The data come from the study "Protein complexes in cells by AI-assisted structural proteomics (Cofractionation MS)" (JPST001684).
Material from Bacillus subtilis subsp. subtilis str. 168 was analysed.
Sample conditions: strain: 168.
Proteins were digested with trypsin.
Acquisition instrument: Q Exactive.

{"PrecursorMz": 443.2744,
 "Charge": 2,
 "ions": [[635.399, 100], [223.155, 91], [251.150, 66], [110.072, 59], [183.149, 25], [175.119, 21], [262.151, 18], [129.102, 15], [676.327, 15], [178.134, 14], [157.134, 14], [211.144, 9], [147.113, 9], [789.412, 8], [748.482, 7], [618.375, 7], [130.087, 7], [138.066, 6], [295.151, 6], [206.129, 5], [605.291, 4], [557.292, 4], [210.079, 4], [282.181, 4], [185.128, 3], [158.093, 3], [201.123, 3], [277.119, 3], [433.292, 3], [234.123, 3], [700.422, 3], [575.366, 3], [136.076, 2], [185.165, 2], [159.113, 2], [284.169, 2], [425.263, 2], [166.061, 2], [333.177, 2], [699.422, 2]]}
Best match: HLPLLHR (0.95)
Chemical formula: C41H68N14O8
Share of listed intensity explained: 71%
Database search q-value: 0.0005
Source protein: Oligopeptidase PepF (pepF, O31605)
Marked peaks:
ion	m/z
y1	175.119
y3	425.263
y5	635.399
y6	748.482
b2	251.150
y1-NH3	158.093
y2-NH3	295.151
y5-NH3	618.375
a2	223.155
internal-LP-CO	183.149
internal-LP	211.144
H immonium	110.072